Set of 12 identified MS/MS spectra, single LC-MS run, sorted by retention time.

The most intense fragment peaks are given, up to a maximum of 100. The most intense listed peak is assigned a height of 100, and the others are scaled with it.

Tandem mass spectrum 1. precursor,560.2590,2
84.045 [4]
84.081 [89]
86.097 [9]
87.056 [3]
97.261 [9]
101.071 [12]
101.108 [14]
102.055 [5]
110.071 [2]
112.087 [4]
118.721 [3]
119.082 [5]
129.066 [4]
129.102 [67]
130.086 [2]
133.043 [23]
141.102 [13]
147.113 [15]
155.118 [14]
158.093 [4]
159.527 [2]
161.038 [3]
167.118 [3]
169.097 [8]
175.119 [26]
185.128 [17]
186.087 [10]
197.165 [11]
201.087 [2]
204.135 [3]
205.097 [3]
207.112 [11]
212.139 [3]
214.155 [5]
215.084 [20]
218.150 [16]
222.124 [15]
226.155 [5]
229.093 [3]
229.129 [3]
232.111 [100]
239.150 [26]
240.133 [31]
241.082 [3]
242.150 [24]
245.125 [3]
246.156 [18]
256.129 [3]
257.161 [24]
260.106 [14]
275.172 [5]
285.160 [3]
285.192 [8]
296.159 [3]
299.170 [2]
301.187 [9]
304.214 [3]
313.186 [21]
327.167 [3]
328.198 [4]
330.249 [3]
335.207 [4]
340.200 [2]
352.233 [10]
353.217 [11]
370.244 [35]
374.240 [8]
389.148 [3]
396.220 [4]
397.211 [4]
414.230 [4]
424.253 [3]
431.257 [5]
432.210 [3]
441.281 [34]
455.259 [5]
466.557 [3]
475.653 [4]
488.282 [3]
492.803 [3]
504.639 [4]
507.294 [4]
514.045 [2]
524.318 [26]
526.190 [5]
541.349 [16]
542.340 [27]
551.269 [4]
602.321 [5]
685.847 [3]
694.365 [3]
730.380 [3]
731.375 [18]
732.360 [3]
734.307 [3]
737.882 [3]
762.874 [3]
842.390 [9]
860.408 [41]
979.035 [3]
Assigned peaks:
y1 147.113
y2 218.150
y4 374.240
y5 488.282
y6 602.321
y7 731.375
y8 860.408
b2 260.106
b3 389.148
y1-H2O 129.102
y1-NH3 130.086
y8-H2O 842.390
a1 133.043
a2 232.111
imm. E-H2O 84.045
imm. K-NH3 84.081
imm. N 87.056
imm. K 101.108
imm. E 102.055
Proposed peptides:
1. C[Carbamidomethyl]VEENNGVAK (confidence 0.99)
Molecular formula: C44H74N14O18S | Monoisotopic mass: 1118.5026 Da | Precursor error: +0.7 ppm | Order not shown by the fragments: C1-V2, G7-V8

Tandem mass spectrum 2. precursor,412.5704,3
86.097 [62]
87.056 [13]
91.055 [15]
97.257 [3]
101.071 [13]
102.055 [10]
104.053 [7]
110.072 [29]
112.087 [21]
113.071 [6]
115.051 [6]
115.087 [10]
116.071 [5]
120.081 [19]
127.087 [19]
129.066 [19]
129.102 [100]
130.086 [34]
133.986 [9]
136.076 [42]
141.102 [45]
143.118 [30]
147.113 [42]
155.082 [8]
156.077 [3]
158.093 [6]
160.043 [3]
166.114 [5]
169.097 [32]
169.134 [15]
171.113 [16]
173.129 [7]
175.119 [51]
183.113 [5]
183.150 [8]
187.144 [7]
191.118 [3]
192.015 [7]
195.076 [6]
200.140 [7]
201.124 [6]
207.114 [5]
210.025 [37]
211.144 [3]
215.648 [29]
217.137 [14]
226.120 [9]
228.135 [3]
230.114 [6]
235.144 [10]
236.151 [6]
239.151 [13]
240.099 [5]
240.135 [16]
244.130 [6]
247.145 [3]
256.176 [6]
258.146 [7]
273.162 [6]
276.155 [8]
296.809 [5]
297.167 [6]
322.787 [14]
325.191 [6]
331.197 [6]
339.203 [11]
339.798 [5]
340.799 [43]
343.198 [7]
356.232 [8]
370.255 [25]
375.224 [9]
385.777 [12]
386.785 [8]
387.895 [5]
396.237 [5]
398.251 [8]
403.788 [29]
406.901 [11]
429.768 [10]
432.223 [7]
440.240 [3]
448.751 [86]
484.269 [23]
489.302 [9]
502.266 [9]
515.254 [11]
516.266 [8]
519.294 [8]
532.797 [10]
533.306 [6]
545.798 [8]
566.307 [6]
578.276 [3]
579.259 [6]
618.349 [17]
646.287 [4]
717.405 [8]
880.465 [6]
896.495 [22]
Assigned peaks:
y1 147.113
y2 276.155
y3 375.224
y6 717.405
y7 880.465
b3 356.232
b4 519.294
b5 618.349
y1-H2O 129.102
y1-NH3 130.086
y2-H2O 258.146
y7-NH3^2 432.223
y9-NH3^2 545.798
b2-H2O 239.151
b2-NH3 240.135
b2-H2O^2 120.081
b3-NH3 339.203
b4-NH3 502.266
precursor-NH3^3 406.901
imm. Q 101.071
imm. E 102.055
imm. Y 136.076
Proposed peptides:
1. KQVYVDKVEK (confidence 0.99)
Molecular formula: C56H94N14O17 | Monoisotopic mass: 1234.6921 Da | Precursor error: -2.2 ppm | Order not shown by the fragments: K1-V3, D6-K7

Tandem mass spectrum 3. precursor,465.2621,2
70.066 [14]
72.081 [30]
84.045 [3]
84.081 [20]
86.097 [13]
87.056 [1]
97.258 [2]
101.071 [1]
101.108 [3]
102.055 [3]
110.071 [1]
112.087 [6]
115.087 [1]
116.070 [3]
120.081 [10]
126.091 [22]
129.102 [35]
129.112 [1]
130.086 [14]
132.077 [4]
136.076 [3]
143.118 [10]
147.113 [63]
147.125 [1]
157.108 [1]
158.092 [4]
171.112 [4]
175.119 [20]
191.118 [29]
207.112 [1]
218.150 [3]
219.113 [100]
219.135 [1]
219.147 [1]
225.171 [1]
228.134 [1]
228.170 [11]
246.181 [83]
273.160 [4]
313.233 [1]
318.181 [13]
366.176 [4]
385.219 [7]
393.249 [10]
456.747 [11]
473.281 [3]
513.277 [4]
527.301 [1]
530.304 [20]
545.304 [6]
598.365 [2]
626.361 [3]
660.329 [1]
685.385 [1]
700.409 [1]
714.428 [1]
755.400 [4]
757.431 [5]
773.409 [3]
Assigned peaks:
y1 175.119
y4 545.304
y5 660.329
y6 773.409
b3 385.219
b4 513.277
b5 626.361
b6 755.400
y1-H2O 157.108
y1-NH3 158.092
a1 129.112
a5 598.365
precursor-NH3^2 456.747
imm. E-H2O 84.045
imm. L/I 86.097
imm. Q 101.071
imm. E 102.055
imm. R-NH3 112.087
Proposed peptides:
1. RLDQLER (confidence 0.90)
Molecular formula: C38H68N14O13 | Monoisotopic mass: 928.5090 Da | Precursor error: +0.7 ppm | Order not shown by the fragments: none

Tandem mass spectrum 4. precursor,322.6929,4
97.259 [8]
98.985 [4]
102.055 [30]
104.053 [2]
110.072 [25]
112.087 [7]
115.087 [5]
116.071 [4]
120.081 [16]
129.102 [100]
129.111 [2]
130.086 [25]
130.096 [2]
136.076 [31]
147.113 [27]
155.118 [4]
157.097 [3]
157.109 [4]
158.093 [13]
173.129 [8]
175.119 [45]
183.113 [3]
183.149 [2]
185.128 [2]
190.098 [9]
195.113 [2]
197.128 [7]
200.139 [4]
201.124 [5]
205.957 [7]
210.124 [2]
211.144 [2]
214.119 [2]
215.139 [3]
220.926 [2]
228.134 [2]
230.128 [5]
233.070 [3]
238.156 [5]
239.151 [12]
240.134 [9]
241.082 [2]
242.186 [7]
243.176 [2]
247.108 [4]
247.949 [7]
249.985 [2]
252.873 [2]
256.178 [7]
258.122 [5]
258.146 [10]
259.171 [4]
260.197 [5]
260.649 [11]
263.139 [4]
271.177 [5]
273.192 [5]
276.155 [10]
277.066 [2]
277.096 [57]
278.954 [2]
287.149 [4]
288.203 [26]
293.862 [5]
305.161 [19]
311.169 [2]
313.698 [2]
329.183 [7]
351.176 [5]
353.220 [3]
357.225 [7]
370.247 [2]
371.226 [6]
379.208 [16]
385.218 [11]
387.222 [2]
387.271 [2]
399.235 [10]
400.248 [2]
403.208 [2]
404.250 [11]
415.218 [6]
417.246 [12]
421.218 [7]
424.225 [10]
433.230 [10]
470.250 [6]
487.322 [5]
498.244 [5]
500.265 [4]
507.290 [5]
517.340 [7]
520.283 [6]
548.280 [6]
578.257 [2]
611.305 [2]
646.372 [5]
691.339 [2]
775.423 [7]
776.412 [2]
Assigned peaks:
y1 147.113
y2 276.155
y3 404.250
y4 517.340
y4^2 259.171
y5 646.372
y6 775.423
b2 242.186
y1-H2O 129.102
y1-NH3 130.086
y2-H2O 258.146
y3-NH3 387.222
y6-H2O^2 379.208
imm. E 102.055
Proposed peptides:
1. IKATVEELKEK (confidence 0.99)
Molecular formula: C57H102N14O19 | Monoisotopic mass: 1286.7446 Da | Precursor error: -1.6 ppm | Order not shown by the fragments: I1-K2, A3-V5

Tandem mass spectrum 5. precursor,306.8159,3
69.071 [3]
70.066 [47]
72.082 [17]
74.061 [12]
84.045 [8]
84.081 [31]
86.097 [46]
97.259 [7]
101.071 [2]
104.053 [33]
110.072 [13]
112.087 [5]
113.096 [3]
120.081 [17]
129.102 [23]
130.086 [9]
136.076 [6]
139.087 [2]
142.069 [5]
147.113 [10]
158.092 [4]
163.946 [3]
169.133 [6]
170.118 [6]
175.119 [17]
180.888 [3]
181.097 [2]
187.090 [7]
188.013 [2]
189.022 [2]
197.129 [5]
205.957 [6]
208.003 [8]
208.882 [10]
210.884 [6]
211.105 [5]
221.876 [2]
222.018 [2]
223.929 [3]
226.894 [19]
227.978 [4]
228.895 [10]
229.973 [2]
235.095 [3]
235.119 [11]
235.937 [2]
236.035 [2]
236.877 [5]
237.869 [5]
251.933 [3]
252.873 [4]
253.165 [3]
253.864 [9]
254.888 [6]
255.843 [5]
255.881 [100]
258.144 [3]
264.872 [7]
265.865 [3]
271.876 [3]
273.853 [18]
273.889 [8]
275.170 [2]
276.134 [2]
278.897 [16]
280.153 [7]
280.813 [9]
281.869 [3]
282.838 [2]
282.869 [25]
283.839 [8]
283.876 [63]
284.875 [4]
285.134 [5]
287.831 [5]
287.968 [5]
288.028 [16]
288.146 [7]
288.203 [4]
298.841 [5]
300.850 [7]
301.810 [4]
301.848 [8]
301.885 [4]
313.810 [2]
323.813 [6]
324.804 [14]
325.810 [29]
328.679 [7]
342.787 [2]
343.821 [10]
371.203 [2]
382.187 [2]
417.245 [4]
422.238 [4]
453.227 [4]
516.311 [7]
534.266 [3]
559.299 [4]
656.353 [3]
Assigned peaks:
y1 147.113
y1^2 74.061
y2 275.170
y3 422.238
y4 559.299
y4^2 280.153
y5 656.353
y5^2 328.679
y1-H2O 129.102
y1-NH3 130.086
y2-NH3 258.144
a2 235.095
imm. P 70.066
imm. Q-NH3 84.045
imm. K-NH3 84.081
imm. Q 101.071
imm. M 104.053
imm. H 110.072
imm. F 120.081
Proposed peptides:
1. MMPHFQK (confidence 0.99)
Molecular formula: C41H63N11O9S2 | Monoisotopic mass: 917.4252 Da | Precursor error: +0.8 ppm | Order not shown by the fragments: none

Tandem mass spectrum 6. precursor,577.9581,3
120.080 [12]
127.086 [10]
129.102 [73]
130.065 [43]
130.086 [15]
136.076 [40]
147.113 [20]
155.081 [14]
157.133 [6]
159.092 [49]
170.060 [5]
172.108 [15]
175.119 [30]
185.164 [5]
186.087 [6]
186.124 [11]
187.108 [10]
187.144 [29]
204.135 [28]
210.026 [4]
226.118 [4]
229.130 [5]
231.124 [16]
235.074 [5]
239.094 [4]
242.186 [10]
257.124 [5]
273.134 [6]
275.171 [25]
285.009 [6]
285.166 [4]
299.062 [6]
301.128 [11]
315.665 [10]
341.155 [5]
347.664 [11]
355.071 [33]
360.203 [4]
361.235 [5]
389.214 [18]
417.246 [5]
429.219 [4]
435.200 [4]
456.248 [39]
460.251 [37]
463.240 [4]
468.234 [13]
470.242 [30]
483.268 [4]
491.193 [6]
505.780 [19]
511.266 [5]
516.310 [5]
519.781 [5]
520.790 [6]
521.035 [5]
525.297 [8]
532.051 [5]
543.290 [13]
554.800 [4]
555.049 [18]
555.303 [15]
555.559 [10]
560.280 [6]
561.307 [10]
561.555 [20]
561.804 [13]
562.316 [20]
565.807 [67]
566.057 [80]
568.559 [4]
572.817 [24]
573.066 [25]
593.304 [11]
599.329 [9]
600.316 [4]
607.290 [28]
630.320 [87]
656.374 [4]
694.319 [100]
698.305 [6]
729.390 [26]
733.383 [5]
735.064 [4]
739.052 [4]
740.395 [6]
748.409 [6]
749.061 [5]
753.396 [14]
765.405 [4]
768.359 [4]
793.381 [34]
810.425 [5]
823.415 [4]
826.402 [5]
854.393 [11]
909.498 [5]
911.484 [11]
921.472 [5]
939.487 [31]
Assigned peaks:
y1 147.113
y2 204.135
y3 275.171
y4 389.214
y5 460.251
y6 607.290
y7 694.319
y7^2 347.664
y8 793.381
b2 242.186
b5 599.329
b7 753.396
b8 939.487
b8^2 470.242
b9^2 519.781
y1-H2O 129.102
y1-NH3 130.086
y2-H2O 186.124
y2-NH3 187.108
y6-CH4SO 543.290
y7-CH4SO 630.320
y7-CH4SO^2 315.665
y8-CH4SO 729.390
b3-H2O 361.235
b8-H2O 921.472
b9-NH3^2 511.266
a8 911.484
ANA internal 257.124
imm. Y 136.076
imm. W 159.092
Proposed peptides:
1. LKHYGPGWVSM[Oxidation]ANAGK (confidence 0.99)
Molecular formula: C78H118N22O21S | Monoisotopic mass: 1730.8563 Da | Precursor error: -2.2 ppm | Order not shown by the fragments: L1-K2, H3-G5, P6-G7

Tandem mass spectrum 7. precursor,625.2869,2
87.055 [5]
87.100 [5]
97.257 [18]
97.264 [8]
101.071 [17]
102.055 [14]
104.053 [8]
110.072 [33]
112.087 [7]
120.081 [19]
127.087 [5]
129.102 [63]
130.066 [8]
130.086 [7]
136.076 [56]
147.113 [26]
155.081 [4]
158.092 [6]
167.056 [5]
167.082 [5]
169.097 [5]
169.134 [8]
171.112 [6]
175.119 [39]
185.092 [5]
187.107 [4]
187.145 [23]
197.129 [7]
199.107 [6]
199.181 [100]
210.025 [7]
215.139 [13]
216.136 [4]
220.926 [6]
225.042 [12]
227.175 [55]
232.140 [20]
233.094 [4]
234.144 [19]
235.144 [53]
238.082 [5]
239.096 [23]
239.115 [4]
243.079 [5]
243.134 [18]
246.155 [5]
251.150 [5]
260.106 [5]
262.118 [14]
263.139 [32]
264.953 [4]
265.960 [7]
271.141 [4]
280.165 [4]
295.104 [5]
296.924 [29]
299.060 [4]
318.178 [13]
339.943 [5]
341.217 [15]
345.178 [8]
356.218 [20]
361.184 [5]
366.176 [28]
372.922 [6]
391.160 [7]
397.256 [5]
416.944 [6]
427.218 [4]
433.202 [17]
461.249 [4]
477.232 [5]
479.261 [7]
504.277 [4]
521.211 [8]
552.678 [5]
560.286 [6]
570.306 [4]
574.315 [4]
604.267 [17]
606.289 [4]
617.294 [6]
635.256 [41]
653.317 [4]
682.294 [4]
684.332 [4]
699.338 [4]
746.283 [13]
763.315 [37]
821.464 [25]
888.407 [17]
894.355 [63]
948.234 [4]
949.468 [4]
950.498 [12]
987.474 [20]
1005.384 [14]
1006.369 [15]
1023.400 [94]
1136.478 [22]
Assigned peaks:
y1 175.119
y2 232.140
y3 361.184
y4 521.211
y5 635.256
y6 763.315
y7 894.355
y8 1023.400
y9 1136.478
b2 227.175
b3 356.218
y1-NH3 158.092
y6-NH3 746.283
y8-H2O 1005.384
y8-NH3 1006.369
a2 199.181
imm. N 87.055
imm. Q 101.071
imm. E 102.055
imm. M 104.053
imm. R-NH3 112.087
Proposed peptides:
1. ILEMQNC[Carbamidomethyl]EGR (confidence 0.99)
Molecular formula: C49H84N16O18S2 | Monoisotopic mass: 1248.5591 Da | Precursor error: +0.1 ppm | Order not shown by the fragments: none

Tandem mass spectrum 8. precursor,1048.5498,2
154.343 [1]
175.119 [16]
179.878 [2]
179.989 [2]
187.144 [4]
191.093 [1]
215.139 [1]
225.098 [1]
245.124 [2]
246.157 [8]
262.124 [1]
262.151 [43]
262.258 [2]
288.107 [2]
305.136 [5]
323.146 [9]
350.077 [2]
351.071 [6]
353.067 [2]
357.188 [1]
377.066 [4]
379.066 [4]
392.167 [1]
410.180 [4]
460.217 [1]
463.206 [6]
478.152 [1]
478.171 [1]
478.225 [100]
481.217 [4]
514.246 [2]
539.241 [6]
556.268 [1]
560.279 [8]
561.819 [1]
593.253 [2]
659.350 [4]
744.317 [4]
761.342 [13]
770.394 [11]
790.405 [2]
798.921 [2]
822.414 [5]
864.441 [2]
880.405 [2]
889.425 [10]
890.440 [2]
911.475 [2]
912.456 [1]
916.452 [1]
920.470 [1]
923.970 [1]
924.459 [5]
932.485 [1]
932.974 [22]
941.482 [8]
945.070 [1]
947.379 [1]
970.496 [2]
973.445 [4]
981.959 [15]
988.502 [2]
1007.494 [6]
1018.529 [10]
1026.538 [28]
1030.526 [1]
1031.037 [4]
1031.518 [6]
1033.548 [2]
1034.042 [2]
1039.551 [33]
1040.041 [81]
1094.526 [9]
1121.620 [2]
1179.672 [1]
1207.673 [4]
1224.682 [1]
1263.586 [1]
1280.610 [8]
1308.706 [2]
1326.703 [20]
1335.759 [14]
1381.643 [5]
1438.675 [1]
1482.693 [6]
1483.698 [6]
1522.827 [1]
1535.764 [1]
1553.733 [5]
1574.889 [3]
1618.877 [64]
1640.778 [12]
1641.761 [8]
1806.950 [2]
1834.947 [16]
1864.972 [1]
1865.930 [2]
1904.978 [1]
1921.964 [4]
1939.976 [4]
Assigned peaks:
y1 175.119
y2 262.151
y4 478.225
y5 593.253
y7 761.342
y8 889.425
y9 988.502
y12 1326.703
y14^2 798.921
y15^2 864.441
y17^2 941.482
b2 215.139
b7 770.394
b11 1207.673
b12 1335.759
b15 1618.877
b17 1834.947
b18 1921.964
y2-NH3 245.124
y4-H2O 460.217
y7-NH3 744.317
y9-H2O 970.496
y12-H2O 1308.706
y14-NH3^2 790.405
y17-H2O^2 932.485
y17-NH3^2 932.974
b18-NH3 1904.978
a2 187.144
a11 1179.672
a17 1806.950
precursor-H2O^2 1039.551
precursor-NH3^2 1040.041
PGMNR internal 556.268
Proposed peptides:
1. TLPGMNRPIQVKPADSESR (confidence 0.99)
Molecular formula: C88H150N28O29S | Monoisotopic mass: 2095.0844 Da | Precursor error: +0.3 ppm | Order not shown by the fragments: T1-L2, P3-G4, N6-R7, P8-Q10, P13-A14, S16-E17

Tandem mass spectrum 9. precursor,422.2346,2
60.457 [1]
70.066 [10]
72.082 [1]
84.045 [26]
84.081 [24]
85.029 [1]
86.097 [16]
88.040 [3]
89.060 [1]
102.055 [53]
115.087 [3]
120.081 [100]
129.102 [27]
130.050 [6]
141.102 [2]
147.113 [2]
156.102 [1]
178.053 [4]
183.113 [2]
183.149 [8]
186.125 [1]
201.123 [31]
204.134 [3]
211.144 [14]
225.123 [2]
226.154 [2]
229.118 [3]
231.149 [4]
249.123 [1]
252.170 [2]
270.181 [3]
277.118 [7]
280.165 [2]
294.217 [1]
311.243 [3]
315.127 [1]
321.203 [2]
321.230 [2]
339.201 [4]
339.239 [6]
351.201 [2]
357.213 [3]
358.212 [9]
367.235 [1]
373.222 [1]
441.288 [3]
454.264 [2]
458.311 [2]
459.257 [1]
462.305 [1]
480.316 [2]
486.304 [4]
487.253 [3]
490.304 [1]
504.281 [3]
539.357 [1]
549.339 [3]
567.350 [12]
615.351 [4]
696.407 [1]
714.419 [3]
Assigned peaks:
y1 147.113
y3 358.212
y4 487.253
y5 615.351
y6 714.419
b2 229.118
b3 357.213
y1-H2O 129.102
y2-H2O 226.154
y6-H2O 696.407
b3-H2O 339.201
a1 102.055
a2 201.123
imm. P 70.066
imm. V 72.082
imm. E-H2O 84.045
imm. K-NH3 84.081
Proposed peptides:
1. EVKENPK (confidence 0.90)
Molecular formula: C36H62N10O13 | Monoisotopic mass: 842.4498 Da | Precursor error: +5.8 ppm | Order not shown by the fragments: N5-P6

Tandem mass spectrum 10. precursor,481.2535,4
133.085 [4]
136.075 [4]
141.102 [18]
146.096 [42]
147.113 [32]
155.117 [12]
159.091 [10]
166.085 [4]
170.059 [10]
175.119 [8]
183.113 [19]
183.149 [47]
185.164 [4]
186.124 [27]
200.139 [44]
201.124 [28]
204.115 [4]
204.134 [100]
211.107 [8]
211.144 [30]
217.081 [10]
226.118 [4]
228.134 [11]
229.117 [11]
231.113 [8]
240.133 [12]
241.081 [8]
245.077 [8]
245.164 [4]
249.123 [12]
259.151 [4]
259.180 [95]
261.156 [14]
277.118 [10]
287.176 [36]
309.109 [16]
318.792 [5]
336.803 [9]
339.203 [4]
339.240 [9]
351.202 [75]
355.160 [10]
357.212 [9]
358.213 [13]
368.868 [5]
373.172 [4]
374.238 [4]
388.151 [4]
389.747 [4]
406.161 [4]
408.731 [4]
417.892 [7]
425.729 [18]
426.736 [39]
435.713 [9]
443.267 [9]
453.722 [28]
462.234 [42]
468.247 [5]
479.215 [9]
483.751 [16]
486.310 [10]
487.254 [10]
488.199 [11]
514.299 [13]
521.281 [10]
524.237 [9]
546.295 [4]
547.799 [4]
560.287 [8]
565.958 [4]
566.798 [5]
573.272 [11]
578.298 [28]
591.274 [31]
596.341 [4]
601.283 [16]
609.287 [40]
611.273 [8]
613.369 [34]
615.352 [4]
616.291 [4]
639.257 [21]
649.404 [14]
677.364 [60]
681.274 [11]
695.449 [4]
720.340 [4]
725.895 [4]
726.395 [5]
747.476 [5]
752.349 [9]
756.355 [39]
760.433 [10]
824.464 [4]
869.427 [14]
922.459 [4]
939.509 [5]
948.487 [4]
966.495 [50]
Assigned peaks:
y1 147.113
y2 204.134
y3 351.202
y5 609.287
y6 756.355
y8 966.495
y8^2 483.751
y9^2 547.799
y12^2 725.895
b2 228.134
y2-H2O 186.124
y4-H2O 462.234
y5-H2O 591.274
y8-H2O 948.487
b2-NH3 211.107
a2 200.139
LKP internal 339.240
DEK-H2O internal 355.160
KDL internal 357.212
PLF internal 358.213
DEK internal 373.172
FEE-H2O internal 388.151
FEE internal 406.161
KPLF internal 486.310
PLFE internal 487.254
DEKD internal 488.199
y12^2 13C 726.395
Proposed peptides:
1. NLDEKDLKPLFEEFGK (confidence 0.99)
Molecular formula: C88H136N20O28 | Monoisotopic mass: 1920.9833 Da | Precursor error: +0.8 ppm | Order not shown by the fragments: N1-L2, D3-E4, K5-L7, P9-L10

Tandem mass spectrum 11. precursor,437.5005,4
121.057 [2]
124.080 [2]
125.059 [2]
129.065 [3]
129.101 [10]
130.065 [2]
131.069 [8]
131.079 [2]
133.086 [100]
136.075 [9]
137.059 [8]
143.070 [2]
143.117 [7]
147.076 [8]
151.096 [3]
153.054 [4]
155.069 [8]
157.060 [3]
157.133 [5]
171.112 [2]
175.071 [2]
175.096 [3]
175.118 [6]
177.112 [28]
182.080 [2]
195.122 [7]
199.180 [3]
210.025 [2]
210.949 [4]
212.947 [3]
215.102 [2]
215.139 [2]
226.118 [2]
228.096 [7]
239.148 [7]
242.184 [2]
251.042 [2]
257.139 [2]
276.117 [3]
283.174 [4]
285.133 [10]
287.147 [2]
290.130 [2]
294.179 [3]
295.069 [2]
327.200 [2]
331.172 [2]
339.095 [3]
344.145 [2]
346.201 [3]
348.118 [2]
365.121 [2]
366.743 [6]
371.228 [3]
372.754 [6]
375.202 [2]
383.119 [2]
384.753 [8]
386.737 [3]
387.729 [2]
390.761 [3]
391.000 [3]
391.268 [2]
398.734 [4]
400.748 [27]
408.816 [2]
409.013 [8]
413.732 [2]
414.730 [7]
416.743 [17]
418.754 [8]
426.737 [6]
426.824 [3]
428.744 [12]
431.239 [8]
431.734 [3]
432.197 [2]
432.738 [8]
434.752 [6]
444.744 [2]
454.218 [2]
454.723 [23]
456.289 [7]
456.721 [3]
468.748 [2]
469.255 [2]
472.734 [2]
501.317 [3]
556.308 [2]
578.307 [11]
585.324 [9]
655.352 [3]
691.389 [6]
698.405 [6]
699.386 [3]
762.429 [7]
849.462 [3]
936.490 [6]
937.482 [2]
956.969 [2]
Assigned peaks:
y2 294.179
y3 431.239
y4 578.307
y5 691.389
y5^2 346.201
y6 762.429
y7 849.462
y8 936.490
y8^2 468.748
b2 242.184
b4 456.289
b5 585.324
b6 698.405
y1-H2O 129.101
Proposed peptides:
1. LKVDELISSAIFHFK (confidence 0.90)
Molecular formula: C83H131N19O22 | Monoisotopic mass: 1745.9716 Da | Precursor error: +0.7 ppm | Order not shown by the fragments: L1-K2, V3-D4, F14-K15

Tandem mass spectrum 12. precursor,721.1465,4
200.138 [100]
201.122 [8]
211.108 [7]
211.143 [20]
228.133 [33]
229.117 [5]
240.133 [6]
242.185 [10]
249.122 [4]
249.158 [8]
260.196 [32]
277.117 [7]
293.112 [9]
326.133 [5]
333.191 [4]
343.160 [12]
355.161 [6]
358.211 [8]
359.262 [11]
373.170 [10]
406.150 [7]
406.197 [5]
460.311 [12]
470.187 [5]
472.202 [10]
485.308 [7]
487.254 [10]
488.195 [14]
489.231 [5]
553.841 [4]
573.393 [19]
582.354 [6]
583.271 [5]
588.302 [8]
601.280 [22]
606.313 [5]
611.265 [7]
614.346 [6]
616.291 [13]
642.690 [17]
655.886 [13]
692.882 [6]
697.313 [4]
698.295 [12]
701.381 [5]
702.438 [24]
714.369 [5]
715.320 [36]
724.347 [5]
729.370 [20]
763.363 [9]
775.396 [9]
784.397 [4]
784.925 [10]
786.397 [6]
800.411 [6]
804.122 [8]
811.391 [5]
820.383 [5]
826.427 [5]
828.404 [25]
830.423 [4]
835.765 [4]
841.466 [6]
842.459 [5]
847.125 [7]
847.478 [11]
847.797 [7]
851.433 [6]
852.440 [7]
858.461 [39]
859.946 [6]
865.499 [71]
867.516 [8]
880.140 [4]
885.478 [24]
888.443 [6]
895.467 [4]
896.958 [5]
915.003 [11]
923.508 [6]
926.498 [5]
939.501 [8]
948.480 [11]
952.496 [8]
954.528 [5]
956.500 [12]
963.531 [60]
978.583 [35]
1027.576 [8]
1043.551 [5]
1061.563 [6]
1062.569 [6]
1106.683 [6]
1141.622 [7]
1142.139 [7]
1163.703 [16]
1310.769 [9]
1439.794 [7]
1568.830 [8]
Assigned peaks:
y2 260.196
y3 359.262
y4 460.311
y5 573.393
y6 702.438
y7 865.499
y8 978.583
y9 1106.683
y9^2 553.841
y10 1163.703
y10^2 582.354
y11 1310.769
y11^2 655.886
y12 1439.794
y13^2 784.925
y14^2 858.461
y15^2 915.003
y16^2 963.531
y16^3 642.690
y17^2 1027.576
y19^2 1141.622
y20^3 804.122
y22^3 885.478
b2 228.133
b3 343.160
b4 472.202
b6 715.320
b7 828.404
b8 956.500
b13^2 786.397
b15^2 888.443
b16^2 952.496
y2-H2O 242.185
y16-H2O^2 954.528
b2-NH3 211.108
b3-NH3 326.133
b5-NH3 583.271
b6-H2O 697.313
b6-NH3 698.295
b7-NH3^2 406.197
a2 200.138
a7 800.411
TV internal 201.122
PL internal 211.143
LD internal 229.117
FE-CO internal 249.122
FE internal 277.117
YE internal 293.112
FGK internal 333.191
DEK-H2O internal 355.161
PLF internal 358.211
DEK internal 373.170
KDLK internal 485.308
PLFE internal 487.254
DEKD internal 488.195
PLFEE internal 616.291
PLFEEF internal 763.363
Proposed peptides:
1. NLDEKDLKPLFEEFGKIYELTVLK (confidence 0.99)
Molecular formula: C135H213N29O40 | Monoisotopic mass: 2880.5525 Da | Precursor error: +1.5 ppm | Order not shown by the fragments: N1-L2, L23-K24

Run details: The analysed material came from Homo sapiens. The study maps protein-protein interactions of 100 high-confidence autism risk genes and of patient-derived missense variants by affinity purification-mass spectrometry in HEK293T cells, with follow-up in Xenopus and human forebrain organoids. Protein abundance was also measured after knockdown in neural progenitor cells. Strep-tag affinity purification on MagStrep beads (KingFisher), on-bead reduction, alkylation and trypsin digestion, C18 desalting; NPC lysates processed by SP3 with Lys-C/trypsin; label-free LC-MS/MS on Orbitrap Fusion Lumos. Peptides were generated by digestion with trypsin. Spectra were acquired by HCD fragmentation.